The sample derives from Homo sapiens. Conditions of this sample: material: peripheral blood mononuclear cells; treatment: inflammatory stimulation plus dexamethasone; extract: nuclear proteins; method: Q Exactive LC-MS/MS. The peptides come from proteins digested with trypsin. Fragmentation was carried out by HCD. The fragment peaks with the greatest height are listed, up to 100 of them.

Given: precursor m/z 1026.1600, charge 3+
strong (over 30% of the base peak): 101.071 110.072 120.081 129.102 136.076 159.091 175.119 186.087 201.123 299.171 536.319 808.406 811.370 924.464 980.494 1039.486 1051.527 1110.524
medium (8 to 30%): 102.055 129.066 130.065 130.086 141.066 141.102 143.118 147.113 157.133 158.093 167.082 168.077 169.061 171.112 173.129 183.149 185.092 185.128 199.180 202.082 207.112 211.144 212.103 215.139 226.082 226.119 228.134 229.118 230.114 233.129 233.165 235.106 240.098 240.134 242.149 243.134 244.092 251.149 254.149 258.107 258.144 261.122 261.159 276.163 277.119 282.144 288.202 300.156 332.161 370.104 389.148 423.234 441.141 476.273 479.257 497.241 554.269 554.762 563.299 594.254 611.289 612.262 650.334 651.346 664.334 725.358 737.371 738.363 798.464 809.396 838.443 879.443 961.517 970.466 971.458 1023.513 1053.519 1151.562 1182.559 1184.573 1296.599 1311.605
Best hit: QGIENSPYVHLLDANQWADIC[Carbamidomethyl]DIFTR via the M+1 peak [0.85]
Calculated mass: 3074.4556 Da; Intensity explained: 57%; Protein's organism: Homo sapiens; Measured neutral mass: 3075.458 Da (M+1 peak)
Annotated peaks: 101.07 = a1+; 102.06 = immonium E; 110.07 = immonium H; 120.08 = immonium F; 136.08 = immonium Y; 143.12 = int. GI-CO; 158.09 = a2+; 159.09 = immonium W; 167.08 = int. SP-H2O; 168.08 = b2-H2O+; 169.06 = b2-NH3+; 171.11 = int. GI; 175.12 = y1+; 185.09 = int. SP; 186.09 = b2+; 201.12 = int. LD-CO; 202.08 = int. NS; 215.14 = int. IE-CO; 226.08 = int. EN-H2O; 229.12 = int. LD; 233.13 = int. PY-CO; 233.17 = int. IF-CO; 243.13 = int. IE; 244.09 = int. EN; 251.15 = int. HL; 261.12 = int. PY; 261.16 = int. IF; 276.16 = y2+; 282.14 = b3-NH3+; 299.17 = b3+; 300.16 = int. GIE; 389.15 = int. DIC[Carbamidomethyl]; 423.23 = y3+; 536.32 = y4+; 554.27 = b10-H2O++; 612.26 = b6-NH3+; 651.35 = y5+; 725.36 = b13-NH3++; 811.37 = y6+; 924.46 = y7+; 970.47 = b9-H2O+; 1039.49 = y8+; 1110.52 = y9+; 1296.60 = y10+